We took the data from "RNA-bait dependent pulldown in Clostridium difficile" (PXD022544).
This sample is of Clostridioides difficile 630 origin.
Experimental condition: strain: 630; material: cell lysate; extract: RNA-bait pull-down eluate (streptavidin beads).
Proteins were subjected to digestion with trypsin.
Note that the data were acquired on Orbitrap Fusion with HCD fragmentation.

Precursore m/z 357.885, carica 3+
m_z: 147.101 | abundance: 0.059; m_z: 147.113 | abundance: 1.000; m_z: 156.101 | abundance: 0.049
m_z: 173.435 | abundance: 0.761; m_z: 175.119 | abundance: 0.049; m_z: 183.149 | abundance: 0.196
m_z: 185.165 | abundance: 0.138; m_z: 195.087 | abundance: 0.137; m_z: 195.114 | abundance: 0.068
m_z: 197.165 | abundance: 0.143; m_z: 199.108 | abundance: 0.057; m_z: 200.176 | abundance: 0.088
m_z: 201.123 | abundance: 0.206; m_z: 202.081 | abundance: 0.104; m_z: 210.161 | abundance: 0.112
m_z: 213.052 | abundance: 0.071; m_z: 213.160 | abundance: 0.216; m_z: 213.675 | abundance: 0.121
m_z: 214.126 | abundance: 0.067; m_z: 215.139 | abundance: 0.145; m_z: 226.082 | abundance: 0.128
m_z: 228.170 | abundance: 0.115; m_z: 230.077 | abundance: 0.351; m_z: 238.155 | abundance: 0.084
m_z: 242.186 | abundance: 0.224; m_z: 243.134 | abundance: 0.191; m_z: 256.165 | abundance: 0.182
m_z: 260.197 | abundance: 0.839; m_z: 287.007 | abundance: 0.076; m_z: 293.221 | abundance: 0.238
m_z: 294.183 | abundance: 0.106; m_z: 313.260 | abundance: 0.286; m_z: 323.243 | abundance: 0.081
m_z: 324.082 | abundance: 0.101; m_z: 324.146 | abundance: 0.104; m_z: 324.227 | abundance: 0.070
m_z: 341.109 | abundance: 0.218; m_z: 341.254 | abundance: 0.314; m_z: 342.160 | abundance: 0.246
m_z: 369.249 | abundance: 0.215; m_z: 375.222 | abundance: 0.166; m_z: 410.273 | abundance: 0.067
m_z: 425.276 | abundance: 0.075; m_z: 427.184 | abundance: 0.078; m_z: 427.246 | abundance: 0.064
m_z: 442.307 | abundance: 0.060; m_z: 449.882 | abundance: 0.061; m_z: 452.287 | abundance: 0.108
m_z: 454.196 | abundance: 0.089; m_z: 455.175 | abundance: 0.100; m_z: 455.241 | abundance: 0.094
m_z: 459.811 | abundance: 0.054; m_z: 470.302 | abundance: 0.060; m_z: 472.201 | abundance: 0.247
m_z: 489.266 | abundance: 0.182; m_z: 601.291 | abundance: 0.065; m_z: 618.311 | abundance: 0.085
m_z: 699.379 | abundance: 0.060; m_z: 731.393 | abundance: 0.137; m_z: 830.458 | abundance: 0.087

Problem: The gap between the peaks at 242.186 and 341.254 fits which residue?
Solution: Observed difference: 99.068. Matching residue: valine (V). Residue mass: 99.068.

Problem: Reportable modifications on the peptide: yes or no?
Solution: Negative.

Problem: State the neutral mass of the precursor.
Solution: (m/z − 1.00728) × 3 = 1070.633 Da.

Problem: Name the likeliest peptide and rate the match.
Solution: IKVLENDIK
Probability: 98%
Not ruled out: none in contention

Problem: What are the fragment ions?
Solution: y1 (147.113) | y2 (260.197) | y3 (375.222) | y4 (489.266) | y5 (618.311) | y6 (731.393) | y7 (830.458) | b2 (242.186) | b3 (341.254) | b3-H2O (323.243) | b3-NH3 (324.227) | a3 (313.260) | internal LEND (472.201)